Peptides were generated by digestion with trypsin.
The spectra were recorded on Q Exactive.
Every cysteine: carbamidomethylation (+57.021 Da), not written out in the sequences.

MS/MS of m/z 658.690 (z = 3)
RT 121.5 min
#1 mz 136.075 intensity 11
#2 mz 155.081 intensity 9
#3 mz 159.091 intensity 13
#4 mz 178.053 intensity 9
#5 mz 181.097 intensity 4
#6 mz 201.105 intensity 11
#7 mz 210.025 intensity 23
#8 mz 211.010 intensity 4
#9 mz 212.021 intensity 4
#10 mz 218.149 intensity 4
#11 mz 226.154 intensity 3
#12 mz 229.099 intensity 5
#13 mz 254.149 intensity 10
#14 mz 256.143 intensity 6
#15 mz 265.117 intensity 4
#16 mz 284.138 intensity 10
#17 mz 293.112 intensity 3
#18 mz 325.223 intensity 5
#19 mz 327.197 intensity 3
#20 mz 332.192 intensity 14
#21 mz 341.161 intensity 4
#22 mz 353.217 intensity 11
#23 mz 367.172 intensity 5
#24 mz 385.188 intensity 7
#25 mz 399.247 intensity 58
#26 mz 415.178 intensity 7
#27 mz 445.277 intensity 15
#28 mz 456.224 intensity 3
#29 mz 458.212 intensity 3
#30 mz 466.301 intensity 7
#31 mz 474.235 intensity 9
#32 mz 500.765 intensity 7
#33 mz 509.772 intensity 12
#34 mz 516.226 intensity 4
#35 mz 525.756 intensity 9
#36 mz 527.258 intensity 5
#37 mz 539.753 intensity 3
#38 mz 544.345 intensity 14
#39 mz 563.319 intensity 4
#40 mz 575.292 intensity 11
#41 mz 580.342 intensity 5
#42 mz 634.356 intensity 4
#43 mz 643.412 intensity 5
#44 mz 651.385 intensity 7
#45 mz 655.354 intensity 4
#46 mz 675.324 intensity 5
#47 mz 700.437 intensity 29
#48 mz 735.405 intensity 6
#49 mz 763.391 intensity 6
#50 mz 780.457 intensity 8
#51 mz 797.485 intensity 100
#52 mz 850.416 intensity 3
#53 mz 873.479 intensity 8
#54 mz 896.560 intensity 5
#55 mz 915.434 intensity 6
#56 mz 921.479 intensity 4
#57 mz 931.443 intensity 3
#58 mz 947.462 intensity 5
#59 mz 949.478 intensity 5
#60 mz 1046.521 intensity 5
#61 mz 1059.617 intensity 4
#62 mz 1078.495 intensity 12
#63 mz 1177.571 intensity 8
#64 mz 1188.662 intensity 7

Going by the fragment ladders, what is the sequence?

The precursor m/z of 658.690 at charge 3+ translates to a neutral mass of 1973.048 Da.

y ions: C-terminus first, starting mass water plus a proton (19.018):
y2 218.149: +199.131 = tentatively A + K, order unknown
y3 332.192: +114.043 = N
y4 445.277: +113.085 = L/I
y5 544.345: +99.068 = V
y6 643.412: +99.067 = V
y7 700.437: +57.025 = G
y8 797.485: +97.048 = P
y9 896.560: +99.075 = V
y10 1059.617: +163.057 = Y
y11 1188.662: +129.045 = E
Final y -> MH+: 785.39 = a stretch of undetermined residues

b series (read from the N-terminus; start 1.007, a proton):
b2 229.099: +228.092 = tentatively D + L/I, or E + V, or M + P, or N + N, order unknown
b3 415.178: +186.079 = W
b4 516.226: +101.048 = T
b? 915.434: +399.208 = a stretch of undetermined residues
b? 1078.495: +163.061 = Y
b? 1177.571: +99.076 = V

Given the precursor mass, the b ion at 516.226 and the y ion at 1188.662 break bonds that are 270.17 apart: a stretch of undetermined residues

Sequence with mass gaps: [gap 228.092]WT[gap 270.17]EYVPGVVLN[gap 199.131]. I and L are not distinguished.

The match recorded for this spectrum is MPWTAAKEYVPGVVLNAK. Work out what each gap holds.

Gap 228.092 -> MP (228.093)
Gap 270.17 -> AAK (270.169)
Gap 199.131 -> AK (199.132)
Calculated mass 1973.044 Da; observed 1973.048 Da.

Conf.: 0.99
Identified fragments:
m/z 136.08: imm Y
m/z 155.08: internal PG
m/z 159.09: imm W
m/z 201.11: a2
m/z 218.15: y2
m/z 229.10: b2
m/z 254.15: internal VPG
m/z 256.14: internal PW-CO
m/z 265.12: internal EY-CO
m/z 284.14: internal PW
m/z 293.11: internal EY
m/z 332.19: y3
m/z 353.22: internal VPGV
m/z 385.19: b7-NH3^2+
m/z 399.25: y8^2+
m/z 415.18: b3
m/z 445.28: y4
m/z 456.22: internal PWTA
m/z 466.30: internal PGVVL
m/z 516.23: b4
m/z 527.26: internal PWTAA
m/z 539.75: b9^2+
m/z 544.35: y5
m/z 580.34: internal PGVVLN
m/z 643.41: y6
m/z 655.35: internal PWTAAK
m/z 700.44: y7
m/z 797.49: y8
m/z 873.48: y16^2+
m/z 896.56: y9
m/z 915.43: b8
m/z 1059.62: y10
m/z 1078.50: b9
m/z 1177.57: b10
m/z 1188.66: y11